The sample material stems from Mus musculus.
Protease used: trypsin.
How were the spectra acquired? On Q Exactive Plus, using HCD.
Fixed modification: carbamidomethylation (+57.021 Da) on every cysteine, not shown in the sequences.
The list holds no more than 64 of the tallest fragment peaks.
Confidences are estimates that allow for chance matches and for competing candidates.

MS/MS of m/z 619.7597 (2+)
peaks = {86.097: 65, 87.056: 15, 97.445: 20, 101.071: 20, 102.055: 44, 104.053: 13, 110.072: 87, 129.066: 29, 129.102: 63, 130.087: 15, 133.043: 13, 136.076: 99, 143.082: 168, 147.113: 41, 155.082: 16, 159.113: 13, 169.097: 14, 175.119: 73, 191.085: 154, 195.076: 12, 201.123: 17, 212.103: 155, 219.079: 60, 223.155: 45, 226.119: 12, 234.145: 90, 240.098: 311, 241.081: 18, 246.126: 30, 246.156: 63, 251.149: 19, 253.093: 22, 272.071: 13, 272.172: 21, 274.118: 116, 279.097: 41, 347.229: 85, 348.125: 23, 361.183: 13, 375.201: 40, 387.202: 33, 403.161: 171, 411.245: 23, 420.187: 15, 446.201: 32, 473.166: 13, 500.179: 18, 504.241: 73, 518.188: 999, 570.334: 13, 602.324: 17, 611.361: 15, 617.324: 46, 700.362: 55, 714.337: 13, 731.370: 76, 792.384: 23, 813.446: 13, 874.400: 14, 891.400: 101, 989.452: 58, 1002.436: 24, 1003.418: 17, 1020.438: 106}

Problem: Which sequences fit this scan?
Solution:
1. SMECNLEEAR	99%

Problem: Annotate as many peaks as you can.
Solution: 86.097 imm(L/I), 87.056 imm(N), 102.055 imm(E), 104.053 imm(M), 133.043 imm(C(cam)), 175.119 y1, 191.085 a2, 219.079 b2, 246.156 y2, 348.125 b3, 375.201 y3, 446.201 y7^2, 504.241 y4, 617.324 y5, 714.337 y6-17, 731.370 y6, 891.400 y7, 1002.436 y8-18, 1003.418 y8-17, 1020.438 y8

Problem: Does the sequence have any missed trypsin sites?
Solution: Missed cleavages: none.